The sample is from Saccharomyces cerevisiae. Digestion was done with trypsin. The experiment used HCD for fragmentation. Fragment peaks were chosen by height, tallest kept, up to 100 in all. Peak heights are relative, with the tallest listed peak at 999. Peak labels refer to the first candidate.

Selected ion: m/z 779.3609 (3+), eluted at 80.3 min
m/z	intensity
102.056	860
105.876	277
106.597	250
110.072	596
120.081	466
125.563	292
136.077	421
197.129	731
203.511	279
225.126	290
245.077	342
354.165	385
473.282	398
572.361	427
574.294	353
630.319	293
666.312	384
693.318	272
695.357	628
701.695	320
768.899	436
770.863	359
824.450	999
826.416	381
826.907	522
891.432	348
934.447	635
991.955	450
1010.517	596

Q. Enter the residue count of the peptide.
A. 20 residues long.

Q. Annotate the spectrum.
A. 102.056 is imm. E | 110.072 is imm. H | 120.081 is imm. F | 197.129 is a2+ | 225.126 is b2+ | 245.077 is int ED | 354.165 is b3+ | 473.282 is y5+ | 572.361 is y6+ | 574.294 is y10++ | 695.357 is y12++ | 768.899 is y13++ | 824.450 is y8+ | 826.416 is y14++ | 934.447 is y16++ | 991.955 is y17++ | 1010.517 is y9+

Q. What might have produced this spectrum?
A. (pyro)-QLEDSEDFLEHWHDVAGGIR - secure, 99%